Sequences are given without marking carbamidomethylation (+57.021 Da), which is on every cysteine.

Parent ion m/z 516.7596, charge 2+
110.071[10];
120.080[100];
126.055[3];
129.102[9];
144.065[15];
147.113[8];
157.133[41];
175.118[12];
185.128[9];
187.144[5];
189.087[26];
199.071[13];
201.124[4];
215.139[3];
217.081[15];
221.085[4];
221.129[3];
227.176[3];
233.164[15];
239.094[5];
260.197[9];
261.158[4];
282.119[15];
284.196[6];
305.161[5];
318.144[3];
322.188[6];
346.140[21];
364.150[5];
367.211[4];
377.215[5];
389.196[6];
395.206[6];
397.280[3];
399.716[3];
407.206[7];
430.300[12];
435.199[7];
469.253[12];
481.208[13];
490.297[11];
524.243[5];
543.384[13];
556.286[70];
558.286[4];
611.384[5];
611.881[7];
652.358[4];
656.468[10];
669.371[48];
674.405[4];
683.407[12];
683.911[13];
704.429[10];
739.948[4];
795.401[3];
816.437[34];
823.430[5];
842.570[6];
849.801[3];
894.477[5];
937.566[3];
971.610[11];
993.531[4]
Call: DTFLSFFR
Estimated confidence: 0.99
Mods: none; Molecular formula: C50H69N11O13; Mass error: -2.9 ppm; Bonds covered: 6 of 7; Order not shown by the fragments: D1-T2
Ion assignments: 175.118 = y1 | 322.188 = y2 | 469.253 = y3 | 556.286 = y4 | 669.371 = y5 | 816.437 = y6 | 217.081 = b2 | 364.150 = b3 | 305.161 = y2-17 | 399.716 = y6-18^2 | 199.071 = b2-18 | 346.140 = b3-18 | 189.087 = a2 | 201.124 = int LS | 233.164 = int FL-28 | 261.158 = int FL | 120.080 = Imm-F

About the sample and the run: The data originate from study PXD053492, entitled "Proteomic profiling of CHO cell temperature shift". Derived from Cricetulus griseus. Sample conditions: strain: CHO-K1 (monoclonal antibody producing); material: cells; medium: SFM-II; treatment: temperature shift to 31 °C. The digesting enzyme was trypsin. Instrument: Orbitrap Eclipse, HCD.